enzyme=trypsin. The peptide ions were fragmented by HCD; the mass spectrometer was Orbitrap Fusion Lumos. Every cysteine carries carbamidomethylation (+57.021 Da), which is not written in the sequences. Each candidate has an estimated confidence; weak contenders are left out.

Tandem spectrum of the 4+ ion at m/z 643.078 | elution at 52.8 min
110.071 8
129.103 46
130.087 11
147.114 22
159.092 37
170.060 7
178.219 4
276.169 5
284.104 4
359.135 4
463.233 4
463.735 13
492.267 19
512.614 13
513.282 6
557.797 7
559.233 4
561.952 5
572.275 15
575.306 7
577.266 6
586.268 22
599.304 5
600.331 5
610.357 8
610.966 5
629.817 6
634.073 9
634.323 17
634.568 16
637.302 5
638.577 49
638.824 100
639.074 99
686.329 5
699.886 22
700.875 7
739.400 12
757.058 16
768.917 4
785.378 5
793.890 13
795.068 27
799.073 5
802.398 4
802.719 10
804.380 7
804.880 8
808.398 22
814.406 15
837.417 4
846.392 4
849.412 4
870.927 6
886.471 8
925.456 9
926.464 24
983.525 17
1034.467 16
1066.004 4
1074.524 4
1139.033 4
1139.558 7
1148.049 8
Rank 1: WNYRPESTHLSSKPFETSFKK - very high
Molecular formula: C118H173N31O34 | Explained intensity: 73% | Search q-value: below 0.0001
Labelled peaks:
  110.071 Imm-H
  129.103 y1-H2O
  130.087 y1-NH3
  147.114 y1
  159.092 Imm-W
  276.169 int(FK)
  284.104 b2-NH3
  492.267 y8^2+
  512.614 y13^3+
  561.952 b14^3+
  575.306 y15^3+
  577.266 b9-H2O^2+
  586.268 b9^2+
  610.357 y5
  610.966 b15^3+
  638.577 precursor-H2O^4+
  638.824 precursor-NH3^4+
  639.074 precursor-NH3^4+ iso1
  686.329 b11^2+
  699.886 y12^2+
  739.400 y6
  757.058 y19^3+
  785.378 b13-NH3^2+
  793.890 b13^2+
  795.068 y20^3+
  808.398 b20^3+
  846.392 b6
  886.471 y7
  983.525 y8
  1034.467 b8
  1066.004 b18-NH3^2+
  1074.524 b18^2+
  1139.033 b19-H2O^2+
  1148.049 b19^2+